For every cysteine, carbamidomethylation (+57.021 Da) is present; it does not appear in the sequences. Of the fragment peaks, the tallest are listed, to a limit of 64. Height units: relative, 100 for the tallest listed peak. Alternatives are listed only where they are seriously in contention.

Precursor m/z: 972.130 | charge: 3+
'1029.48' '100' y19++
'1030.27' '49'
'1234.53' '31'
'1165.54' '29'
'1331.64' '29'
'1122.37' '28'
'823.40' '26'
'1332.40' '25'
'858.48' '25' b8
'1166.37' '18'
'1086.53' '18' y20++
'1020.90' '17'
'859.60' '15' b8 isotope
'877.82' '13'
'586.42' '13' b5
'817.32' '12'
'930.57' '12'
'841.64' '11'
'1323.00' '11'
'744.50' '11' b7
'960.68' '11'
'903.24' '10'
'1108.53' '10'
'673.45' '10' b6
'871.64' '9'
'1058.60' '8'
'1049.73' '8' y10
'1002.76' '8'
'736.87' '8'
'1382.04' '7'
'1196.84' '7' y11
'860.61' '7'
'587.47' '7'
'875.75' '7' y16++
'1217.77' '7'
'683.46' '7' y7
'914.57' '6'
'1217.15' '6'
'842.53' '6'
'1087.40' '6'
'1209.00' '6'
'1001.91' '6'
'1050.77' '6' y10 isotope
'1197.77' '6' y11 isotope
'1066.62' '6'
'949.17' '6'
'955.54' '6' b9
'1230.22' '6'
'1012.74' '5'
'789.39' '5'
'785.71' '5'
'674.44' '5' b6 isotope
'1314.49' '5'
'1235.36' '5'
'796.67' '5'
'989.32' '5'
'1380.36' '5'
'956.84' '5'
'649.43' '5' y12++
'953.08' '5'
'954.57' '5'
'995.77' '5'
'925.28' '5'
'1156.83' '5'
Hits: {"GVEYHSANPPLYDSSTFHQTSLGGDVK(+8)": "90%"}
PTMs: a heavy SILAC label on K27
Formula: C122[13C]6H188N32[15N]2O44
Theoretical neutral mass: 2913.3661 Da
Matched intensity: 32%
Bond coverage: 10 of 26
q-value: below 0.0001
Protein's organism: Staphylococcus aureus
Residues whose order the peaks leave open: G1-H5, P10-L11, Y12-S15, H18-T20, S21-K27

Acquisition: Sample from Staphylococcus aureus subsp. aureus str. Newman. The protease here was trypsin. MS2 fragmentation method: CID. MS2 resolution: low (0.5 m/z tolerance).